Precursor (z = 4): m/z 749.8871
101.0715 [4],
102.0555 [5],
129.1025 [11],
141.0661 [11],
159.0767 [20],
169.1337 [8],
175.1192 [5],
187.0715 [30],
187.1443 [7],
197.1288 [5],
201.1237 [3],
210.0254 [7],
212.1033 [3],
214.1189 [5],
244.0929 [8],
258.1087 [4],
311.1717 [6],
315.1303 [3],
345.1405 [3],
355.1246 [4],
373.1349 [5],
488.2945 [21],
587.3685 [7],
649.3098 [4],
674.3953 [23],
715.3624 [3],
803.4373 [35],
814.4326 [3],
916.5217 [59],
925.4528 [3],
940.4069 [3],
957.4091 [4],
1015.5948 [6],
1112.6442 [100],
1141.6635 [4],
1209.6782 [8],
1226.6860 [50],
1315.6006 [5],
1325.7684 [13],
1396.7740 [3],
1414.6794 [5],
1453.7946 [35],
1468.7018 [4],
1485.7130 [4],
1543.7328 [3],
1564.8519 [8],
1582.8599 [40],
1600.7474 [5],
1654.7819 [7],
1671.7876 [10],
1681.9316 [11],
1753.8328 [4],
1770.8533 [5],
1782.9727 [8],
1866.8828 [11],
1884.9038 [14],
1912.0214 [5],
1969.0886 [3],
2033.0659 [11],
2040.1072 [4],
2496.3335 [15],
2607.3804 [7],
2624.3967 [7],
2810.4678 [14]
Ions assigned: 101.07: imm. Q | 102.06: imm. E | 159.08: a2 | 169.13: internal-PV-CO | 175.12: y1 | 187.07: b2 | 197.13: internal-PV | 201.12: internal-TV | 212.10: internal-NP | 214.12: internal-VN | 244.09: b3 | 258.11: internal-EQ | 311.17: internal-VNP | 315.13: internal-GEQ | 345.14: a4 | 355.12: b4-H2O | 373.13: b4 | 488.29: y5 | 587.37: y6 | 649.31: b12-H2O²⁺ | 674.40: y7 | 803.44: y8 | 916.52: y9 | 940.41: b9-NH3 | 1015.59: y10 | 1112.64: y11 | 1226.69: y12 | 1315.60: b12 | 1325.77: y13 | 1396.77: y14 | 1414.68: b13 | 1453.79: y15 | 1543.73: b14 | 1564.85: y16-H2O | 1582.86: y16 | 1600.75: b15 | 1671.79: b16 | 1681.93: y17 | 1753.83: b17-NH3 | 1770.85: b17 | 1782.97: y18 | 1866.88: b18-H2O | 1884.90: b18 | 1912.02: y19 | 2040.11: y20 | 2496.33: y24 | 2607.38: y25-NH3 | 2624.40: y25 | 2810.47: y27
Best candidate: GEGEQTQNLKETVEGAVNPVLESVGAGKR
Conf.: 0.99
Molecular formula: C125H210N38O47
Precursor error: -0.6 ppm
Matched intensity: 88%
Bonds covered: 21 of 28
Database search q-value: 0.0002
From protein: HAM1-like N-terminal domain-containing protein (ACA1_113500, L8H497)
Precursor neutral mass: 2995.519 Da
Order not shown by the fragments: G1-E2, T6-L9, G25-K28

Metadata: Sample origin: Acanthamoeba castellanii str. Neff. Sample conditions: strain: Neff; material: purified mature cyst walls. Enzyme used for proteolysis: trypsin.